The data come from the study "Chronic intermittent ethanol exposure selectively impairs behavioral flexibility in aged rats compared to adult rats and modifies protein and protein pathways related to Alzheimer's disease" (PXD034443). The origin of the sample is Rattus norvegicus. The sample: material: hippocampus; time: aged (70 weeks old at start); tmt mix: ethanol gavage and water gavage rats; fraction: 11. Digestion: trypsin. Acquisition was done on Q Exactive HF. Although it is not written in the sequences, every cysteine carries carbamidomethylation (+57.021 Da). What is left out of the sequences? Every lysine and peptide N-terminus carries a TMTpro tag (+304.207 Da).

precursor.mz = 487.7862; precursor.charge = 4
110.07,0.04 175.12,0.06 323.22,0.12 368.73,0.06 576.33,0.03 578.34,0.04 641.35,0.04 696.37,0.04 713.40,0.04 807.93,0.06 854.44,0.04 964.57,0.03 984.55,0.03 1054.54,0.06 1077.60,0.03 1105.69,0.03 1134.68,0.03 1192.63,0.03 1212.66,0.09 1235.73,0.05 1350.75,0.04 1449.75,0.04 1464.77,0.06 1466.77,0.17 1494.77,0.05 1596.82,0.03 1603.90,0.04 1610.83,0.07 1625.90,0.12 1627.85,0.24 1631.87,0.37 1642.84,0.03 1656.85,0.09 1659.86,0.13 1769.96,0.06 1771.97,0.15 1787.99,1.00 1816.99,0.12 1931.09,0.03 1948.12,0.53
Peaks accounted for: 1948.12 = p | 1350.75 = y10 | 110.07 = imm(H) | 578.34 = b7^2+
Peptide: HRPVPEIPGSTK plus a sodium ion in place of a proton (+21.982 Da), site not determined - 25%
Observed mass: 1947.116 Da